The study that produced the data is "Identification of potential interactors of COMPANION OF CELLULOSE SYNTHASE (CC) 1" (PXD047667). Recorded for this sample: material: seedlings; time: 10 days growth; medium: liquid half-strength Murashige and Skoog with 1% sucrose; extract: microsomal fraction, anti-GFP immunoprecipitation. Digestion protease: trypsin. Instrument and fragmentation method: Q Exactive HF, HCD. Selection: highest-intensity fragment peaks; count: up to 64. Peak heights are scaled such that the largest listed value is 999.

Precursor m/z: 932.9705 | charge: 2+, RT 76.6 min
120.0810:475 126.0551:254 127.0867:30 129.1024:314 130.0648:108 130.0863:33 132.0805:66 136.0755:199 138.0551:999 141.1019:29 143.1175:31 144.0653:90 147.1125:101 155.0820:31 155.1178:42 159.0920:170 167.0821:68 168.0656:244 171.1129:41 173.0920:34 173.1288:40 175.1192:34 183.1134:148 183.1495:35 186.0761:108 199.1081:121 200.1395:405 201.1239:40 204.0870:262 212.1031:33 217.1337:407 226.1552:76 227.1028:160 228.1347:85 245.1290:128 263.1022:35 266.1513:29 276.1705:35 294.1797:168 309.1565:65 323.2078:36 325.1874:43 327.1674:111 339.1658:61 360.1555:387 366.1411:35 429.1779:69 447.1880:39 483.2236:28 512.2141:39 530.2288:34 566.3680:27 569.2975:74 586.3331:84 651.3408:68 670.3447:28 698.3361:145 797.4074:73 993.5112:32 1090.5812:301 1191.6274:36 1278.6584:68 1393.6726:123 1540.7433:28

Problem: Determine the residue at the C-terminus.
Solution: The residue is lysine (K).

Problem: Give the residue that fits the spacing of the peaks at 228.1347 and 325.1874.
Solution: Between the peaks lies a gap of 97.0527, matching proline (P), for which the residue mass is 97.0528.

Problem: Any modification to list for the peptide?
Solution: No reportable modification.

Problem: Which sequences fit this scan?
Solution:
- NLPFDSTPTQLEEVFK (prob. 99%)

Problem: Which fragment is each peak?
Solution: 120.0810: imm. F, 129.1024: y1-H2O, 130.0863: y1-NH3, 147.1125: y1, 200.1395: a2, 228.1347: b2, 276.1705: y2-H2O, 294.1797: y2, 309.1565: int PTQ-H2O, 325.1874: b3, 327.1674: int PTQ, 360.1555: int PFD, 447.1880: int PFDS, 569.2975: int PTQLE, 651.3408: y5, 698.3361: int PTQLEE, 993.5112: y8, 1090.5812: y9, 1191.6274: y10, 1278.6584: y11, 1393.6726: y12, 1540.7433: y13

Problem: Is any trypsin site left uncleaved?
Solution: No missed sites.

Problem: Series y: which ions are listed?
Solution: y1, y2, y5, y8, y9, y10, y11, y12 and y13.

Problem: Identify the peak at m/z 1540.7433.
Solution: Peak at m/z 1540.7433, assigned y13: the last 13 residues (FDSTPTQLEEVFK), charge 1+.

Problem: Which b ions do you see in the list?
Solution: b2 and b3.